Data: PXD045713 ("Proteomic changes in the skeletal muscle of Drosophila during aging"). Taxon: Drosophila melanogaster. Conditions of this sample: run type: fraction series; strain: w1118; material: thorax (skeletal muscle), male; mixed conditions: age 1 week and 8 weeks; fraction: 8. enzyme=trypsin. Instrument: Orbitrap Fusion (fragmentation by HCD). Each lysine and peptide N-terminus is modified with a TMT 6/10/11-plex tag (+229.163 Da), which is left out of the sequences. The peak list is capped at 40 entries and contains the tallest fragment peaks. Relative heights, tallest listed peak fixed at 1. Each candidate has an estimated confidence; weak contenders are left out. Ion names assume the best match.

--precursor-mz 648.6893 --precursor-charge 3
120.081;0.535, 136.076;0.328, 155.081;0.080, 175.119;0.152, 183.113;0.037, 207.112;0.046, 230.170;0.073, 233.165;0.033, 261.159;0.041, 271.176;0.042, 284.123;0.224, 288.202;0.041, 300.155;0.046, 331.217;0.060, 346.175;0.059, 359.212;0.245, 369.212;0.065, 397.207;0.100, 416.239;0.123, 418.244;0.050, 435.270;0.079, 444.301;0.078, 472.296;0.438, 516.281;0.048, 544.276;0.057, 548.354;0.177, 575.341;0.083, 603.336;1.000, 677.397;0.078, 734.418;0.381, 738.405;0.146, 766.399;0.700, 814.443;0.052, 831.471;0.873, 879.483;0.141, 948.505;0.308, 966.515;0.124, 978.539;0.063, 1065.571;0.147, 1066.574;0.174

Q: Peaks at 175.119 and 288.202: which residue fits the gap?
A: The peaks are 113.083 apart, matching leucine or isoleucine (L/I) with residue mass 113.084.

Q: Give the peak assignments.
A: y1 (175.119) | y2 (288.202) | y3 (435.270) | y4 (548.354) | y5 (677.397) | y6 (734.418) | y7 (831.471) | y7 2+ (416.239) | y8 (978.539) | y9 (1065.571) | b1 (359.212) | b2 (472.296) | b3 (603.336) | b4 (766.399) | b5 (879.483) | b6 (966.515) | y2-NH3 (271.176) | y3-NH3 (418.244) | y7-NH3 (814.443) | b6-H2O (948.505) | a1 (331.217) | a2 (444.301) | a3 (575.341) | a4 (738.405) | internal PG (155.081) | internal IF-CO (233.165) | internal IF (261.159) | internal PGE (284.123) | internal GEI (300.155) | internal PGEI (397.207) | internal PGEIF (544.276) | imm F (120.081) | imm Y (136.076) | tag ion (230.170) | y9 isotope (1066.574)

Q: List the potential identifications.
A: EIMYISFPGEIFLR [0.99]

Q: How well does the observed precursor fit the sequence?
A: The calculated value is m/z 648.6883, and the resulting error is +1.6 ppm.

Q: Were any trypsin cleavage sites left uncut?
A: The peptide contains none.